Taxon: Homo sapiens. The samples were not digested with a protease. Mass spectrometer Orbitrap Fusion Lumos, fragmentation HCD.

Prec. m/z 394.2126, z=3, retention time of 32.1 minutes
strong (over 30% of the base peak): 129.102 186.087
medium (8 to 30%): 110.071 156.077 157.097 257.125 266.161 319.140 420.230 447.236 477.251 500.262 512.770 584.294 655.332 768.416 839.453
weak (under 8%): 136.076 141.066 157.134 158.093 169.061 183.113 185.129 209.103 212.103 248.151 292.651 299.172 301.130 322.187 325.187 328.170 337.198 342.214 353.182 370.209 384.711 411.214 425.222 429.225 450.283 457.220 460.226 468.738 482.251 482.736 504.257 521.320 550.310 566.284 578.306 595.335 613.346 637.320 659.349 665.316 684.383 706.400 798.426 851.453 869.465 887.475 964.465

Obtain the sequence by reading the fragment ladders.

The 3+ precursor at m/z 394.2126 corresponds to a neutral mass of 1179.616 Da.

y ladder, starting at 19.018 for water plus a proton, read from the C-terminus:
y1 156.077: +137.059 = H
y2 319.140: +163.063 = Y
y3 447.236: +128.096 = K
y4 584.294: +137.058 = H
y5 655.332: +71.038 = A
y6 768.416: +113.084 = L/I
y7 839.453: +71.037 = A
MH+ exceeds the last y ion by 341.17, corresponding to a gap, left open

Together the steps give [341.17 Da]ALAHKYH, with each open stretch written as its mass. L = Leu or Ile.

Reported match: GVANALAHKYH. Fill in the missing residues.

The gap of 341.17 is GVAN, calculated 341.170.
Total: 1179.615 Da calculated, 1179.616 Da from the precursor.

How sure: 0.99
What each peak is: imm. H = 110.071 | a2 = 129.102 | imm. Y = 136.076 | y1 = 156.077 | b2 = 157.097 | internal AL-CO = 157.134 | internal AN-CO = 158.093 | internal AL = 185.129 | internal AN = 186.087 | internal AH = 209.103 | internal ANA = 257.125 | internal HK = 266.161 | y4++ = 292.651 | internal NAL = 299.172 | y2-H2O = 301.130 | y2 = 319.140 | internal LAH = 322.187 | y5++ = 328.170 | internal AHK = 337.198 | internal ANAL = 370.209 | y6++ = 384.711 | y7++ = 420.230 | y3-H2O = 429.225 | y3 = 447.236 | internal LAHK = 450.283 | y8-NH3++ = 468.738 | y8++ = 477.251 | internal AHKY = 500.262 | y9-NH3++ = 504.257 | y9++ = 512.770 | y4-H2O = 566.284 | y4 = 584.294 | y5 = 655.332 | y6 = 768.416 | y7 = 839.453